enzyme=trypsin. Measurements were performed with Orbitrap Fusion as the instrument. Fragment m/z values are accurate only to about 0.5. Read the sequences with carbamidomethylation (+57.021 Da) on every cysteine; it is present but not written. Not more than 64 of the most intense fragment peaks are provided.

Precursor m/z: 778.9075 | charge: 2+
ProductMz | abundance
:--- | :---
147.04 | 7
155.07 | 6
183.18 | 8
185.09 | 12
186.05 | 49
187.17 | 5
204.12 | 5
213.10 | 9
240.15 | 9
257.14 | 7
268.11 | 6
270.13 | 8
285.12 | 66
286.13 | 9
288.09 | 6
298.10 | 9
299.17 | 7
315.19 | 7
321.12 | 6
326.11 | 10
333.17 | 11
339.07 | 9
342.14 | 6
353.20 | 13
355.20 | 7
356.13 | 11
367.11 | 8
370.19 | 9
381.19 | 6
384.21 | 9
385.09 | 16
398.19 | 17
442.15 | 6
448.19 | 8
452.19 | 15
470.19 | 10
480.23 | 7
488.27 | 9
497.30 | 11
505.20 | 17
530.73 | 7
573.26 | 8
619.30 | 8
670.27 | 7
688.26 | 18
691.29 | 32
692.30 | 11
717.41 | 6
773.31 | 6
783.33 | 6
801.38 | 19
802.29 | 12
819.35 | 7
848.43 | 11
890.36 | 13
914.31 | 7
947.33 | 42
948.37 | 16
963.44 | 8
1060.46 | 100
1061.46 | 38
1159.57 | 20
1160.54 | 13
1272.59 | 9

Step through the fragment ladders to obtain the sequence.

For precursor m/z 778.9075 and charge 2+: neutral mass 1555.800 Da.

y ladder, starting at 19.018 for water plus a proton, read from the C-terminus:
y1 147.04: +128.02 = K/Q
y2 204.12: +57.08 = G
y3 333.17: +129.05 = E
y4 448.19: +115.02 = D
y5 505.20: +57.01 = G
y6 691.29: +186.09 = W
y7 819.35: +128.06 = K/Q
y8 890.36: +71.01 = A
y9 947.33: +56.97 = G
y10 1060.46: +113.13 = L/I
y11 1159.57: +99.11 = V
y12 1272.59: +113.02 = L/I
Gap between the last y ion and the whole peptide (MH+): 284.22 = a gap that could be F + H, or H + M(+15.99), or K/Q + R

b-ion ladder, read starting at the N-terminus, from a single proton (1.007):
b2 186.05: +185.04 = a gap that could be A + N, or G + K/Q
b3 285.12: +99.07 = V
b4 398.19: +113.07 = L/I
b5 497.30: +99.11 = V

So far the sequence reads (185.04 Da)VLVLGA(K/Q)WGDEG(K/Q), with masses in place of the unread parts. L = Leu or Ile.

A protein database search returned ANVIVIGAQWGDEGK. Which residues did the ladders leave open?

The gap of 185.04 is AN, calculated 185.080.
Peptide mass: 1555.799 Da (calculated).

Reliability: 99%
Fragment ions: 147.04 = y1 | 186.05 = b2 | 204.12 = y2 | 257.14 = a3 | 268.11 = b3-NH3 | 285.12 = b3 | 315.19 = y3-H2O | 333.17 = y3 | 370.19 = a4 | 381.19 = b4-NH3 | 398.19 = b4 | 448.19 = y4 | 480.23 = b5-NH3 | 488.27 = y5-NH3 | 497.30 = b5 | 505.20 = y5 | 530.73 = y10++ | 691.29 = y6 | 692.30 = y6 iso1 | 801.38 = y7-H2O | 819.35 = y7 | 848.43 = b9-H2O | 890.36 = y8 | 947.33 = y9 | 948.37 = y9 iso1 | 1060.46 = y10 | 1061.46 = y10 iso1 | 1159.57 = y11 | 1160.54 = y11 iso1 | 1272.59 = y12